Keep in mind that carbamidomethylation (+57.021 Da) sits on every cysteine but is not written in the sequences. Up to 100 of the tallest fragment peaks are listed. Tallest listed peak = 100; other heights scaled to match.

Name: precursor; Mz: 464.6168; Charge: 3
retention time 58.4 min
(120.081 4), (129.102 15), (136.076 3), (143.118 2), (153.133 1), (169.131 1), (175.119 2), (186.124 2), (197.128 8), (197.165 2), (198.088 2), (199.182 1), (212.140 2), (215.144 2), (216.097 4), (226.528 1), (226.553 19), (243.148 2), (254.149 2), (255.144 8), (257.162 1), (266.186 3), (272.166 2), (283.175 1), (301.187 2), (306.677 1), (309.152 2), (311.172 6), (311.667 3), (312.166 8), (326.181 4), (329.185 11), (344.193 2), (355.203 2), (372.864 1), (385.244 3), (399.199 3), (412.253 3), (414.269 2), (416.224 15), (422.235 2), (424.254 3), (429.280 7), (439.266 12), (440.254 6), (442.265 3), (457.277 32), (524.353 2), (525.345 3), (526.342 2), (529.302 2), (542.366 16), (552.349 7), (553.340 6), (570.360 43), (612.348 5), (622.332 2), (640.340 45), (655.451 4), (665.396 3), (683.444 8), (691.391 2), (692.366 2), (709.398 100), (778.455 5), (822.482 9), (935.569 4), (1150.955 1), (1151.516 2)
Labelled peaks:
169.131: internal T(-h2o)L-CO
175.119: y1
186.124: b2
197.128: internal T(-h2o)L
198.088: internal GGT-H2O
216.097: internal GGT
243.148: b3
255.144: y2-NH3
306.677: y6(2+)
312.166: y3-NH3
326.181: b4-H2O
344.193: b4
355.203: y7(2+)
385.244: internal GTLI
399.199: y4-NH3
416.224: y4
429.280: a5
439.266: b5-H2O
440.254: b5-NH3
457.277: b5
542.366: a6
552.349: b6-H2O
553.340: b6-NH3
570.360: b6
612.348: y6
655.451: a7
683.444: b7
691.391: y7-H2O
692.366: y7-NH3
709.398: y7
822.482: y8
935.569: y9
Possible sequences:
1. KGGTLILPT(-h2o)LSGPR (0.45)
2. KGGTLIIPT(-h2o)LSGPR (0.45)
Precursor neutral mass: 1390.829 Da

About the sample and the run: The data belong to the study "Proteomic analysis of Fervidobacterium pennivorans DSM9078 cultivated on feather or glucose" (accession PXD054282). Species of origin: Fervidobacterium pennivorans DSM 9078. Sample details: strain: DSM 9078; genome: CP003260. The proteins underwent trypsin digestion. Data acquired on Orbitrap Exploris 480.